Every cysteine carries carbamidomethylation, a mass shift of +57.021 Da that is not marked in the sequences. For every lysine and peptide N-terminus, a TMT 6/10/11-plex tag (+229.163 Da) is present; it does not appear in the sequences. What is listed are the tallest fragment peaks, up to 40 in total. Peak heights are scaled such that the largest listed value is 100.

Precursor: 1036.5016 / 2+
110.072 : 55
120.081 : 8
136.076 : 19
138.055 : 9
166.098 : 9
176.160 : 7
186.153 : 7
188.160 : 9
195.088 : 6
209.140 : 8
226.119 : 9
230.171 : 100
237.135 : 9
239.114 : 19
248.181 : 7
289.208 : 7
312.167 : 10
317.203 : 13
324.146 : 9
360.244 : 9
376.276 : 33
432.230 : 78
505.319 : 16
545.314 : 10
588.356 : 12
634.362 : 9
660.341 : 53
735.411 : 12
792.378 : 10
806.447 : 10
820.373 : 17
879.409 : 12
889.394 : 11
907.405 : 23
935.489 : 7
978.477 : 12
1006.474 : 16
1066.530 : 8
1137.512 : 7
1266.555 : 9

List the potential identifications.
SDIN[+0.9840]CSVMEATEEK (confidence 99%)

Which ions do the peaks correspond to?
376.276 y1+ | 505.319 y2+ | 634.362 y3+ | 735.411 y4+ | 806.447 y5+ | 935.489 y6+ | 1066.530 y7+ | 317.203 b1+ | 432.230 b2+ | 545.314 b3+ | 660.341 b4+ | 820.373 b5+ | 907.405 b6+ | 1006.474 b7+ | 1137.512 b8+ | 1266.555 b9+ | 889.394 b6-H2O+ | 289.208 a1+ | 792.378 a5+ | 879.409 a6+ | 978.477 a7+ | 230.171 cleaved tag

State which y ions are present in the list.
y1, y2, y3, y4, y5, y6 and y7.